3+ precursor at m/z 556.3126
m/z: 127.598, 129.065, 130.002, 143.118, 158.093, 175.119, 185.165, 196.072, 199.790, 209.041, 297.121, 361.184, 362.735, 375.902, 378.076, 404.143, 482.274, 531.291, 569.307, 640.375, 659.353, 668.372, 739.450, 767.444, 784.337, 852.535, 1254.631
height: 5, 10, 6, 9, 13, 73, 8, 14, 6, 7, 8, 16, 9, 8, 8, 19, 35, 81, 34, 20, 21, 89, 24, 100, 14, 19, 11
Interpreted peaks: 175.119 y1 +R, 361.184 y3 +AD, 531.291 y5 +GL, 659.353 y6 +Q, 482.274 b4, 569.307 b5 +S, 668.372 b6 +V, 767.444 b7 +V, 158.093 y1-17, 739.450 a7
What it could be:
1. RPLDSVVLQQGLADR - 0.99
Modified residues: none
Formula: C71H123N23O23
Mass error: -0.1 ppm
Explained intensity: 73%
Source protein: Mitochondrial chaperone BCS1 (Bcs1l, Q9CZP5)
Position in protein: 186-200
Species: Mus musculus

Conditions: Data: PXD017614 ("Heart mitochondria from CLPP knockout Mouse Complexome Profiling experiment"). The sample originates from Mus musculus. Protease used: trypsin. Mass spectrometer: Q Exactive. Fragment m/z values are singly charged equivalents where a charge could be assigned, and as recorded otherwise.